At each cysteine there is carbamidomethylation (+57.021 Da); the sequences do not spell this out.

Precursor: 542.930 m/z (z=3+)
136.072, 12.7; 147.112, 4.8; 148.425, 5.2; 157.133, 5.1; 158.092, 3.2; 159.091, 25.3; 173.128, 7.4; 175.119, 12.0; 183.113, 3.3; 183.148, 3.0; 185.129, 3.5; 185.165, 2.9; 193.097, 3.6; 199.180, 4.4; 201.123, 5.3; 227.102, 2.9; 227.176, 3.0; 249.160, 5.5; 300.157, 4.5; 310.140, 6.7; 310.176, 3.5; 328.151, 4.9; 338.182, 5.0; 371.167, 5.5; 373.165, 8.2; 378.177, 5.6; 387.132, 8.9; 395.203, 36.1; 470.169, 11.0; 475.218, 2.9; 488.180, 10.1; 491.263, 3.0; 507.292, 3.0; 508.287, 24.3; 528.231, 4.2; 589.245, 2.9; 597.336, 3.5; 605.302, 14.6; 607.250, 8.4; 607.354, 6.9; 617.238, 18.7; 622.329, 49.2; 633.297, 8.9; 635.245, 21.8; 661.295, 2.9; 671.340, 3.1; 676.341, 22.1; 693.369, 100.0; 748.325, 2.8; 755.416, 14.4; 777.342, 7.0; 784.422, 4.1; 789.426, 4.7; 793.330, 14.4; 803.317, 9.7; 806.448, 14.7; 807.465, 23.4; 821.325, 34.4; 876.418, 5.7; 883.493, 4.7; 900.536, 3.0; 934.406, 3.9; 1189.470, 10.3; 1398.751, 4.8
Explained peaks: y6+ = 693.37; y5+ = 622.33; y3+ = 395.20; b6+ = 821.33; imm W = 159.09; y4+ = 508.29; y6-NH3+ = 676.34; b5+ = 635.25; b5-H2O+ = 617.24; y7+ = 806.45; y5-NH3+ = 605.30; a6+ = 793.33; y1+ = 175.12; b4-H2O+ = 470.17; b4+ = 488.18; b6-H2O+ = 803.32; b3+ = 387.13; a5+ = 607.25; internal PET-H2O = 310.14; y3-NH3+ = 378.18; internal IA-CO = 157.13; y2+ = 338.18; internal PET = 328.15; y7-NH3+ = 789.43; b7+ = 934.41; internal IA = 185.13; y1-NH3+ = 158.09; y4-NH3+ = 491.26; internal PETFW = 661.30; internal PE = 227.10; internal PETF = 475.22
Possible peptides:
1. CPETFWIANLGYR | 99%
Modifications: only the fixed ones
Chemical formula: C75H107N19O20S
Backbone bonds with an ion: 10 of 12
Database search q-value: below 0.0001
Protein match: Uncharacterized protein (g.13522, A0A1B6FSX3)
Precursor neutral mass: 1625.768 Da

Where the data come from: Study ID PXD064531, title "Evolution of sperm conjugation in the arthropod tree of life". Spermatostyles microdissected from seminal vesicles, sperm removed, solubilised in Laemmli buffer, separated by SDS-PAGE into 4 slices, in-gel trypsin digestion; nanoLC C18 90 min gradient on Orbitrap Fusion Lumos, data-dependent top-20 CID MS/MS. Conditions of this sample: organism: Cuerna striata; material: spermatostyles (pooled from several males); extract: SDS-PAGE gel slice, in-gel tryptic digest; fraction: gel slice 4. Digestion protease: trypsin. Which instrument? Orbitrap Fusion Lumos.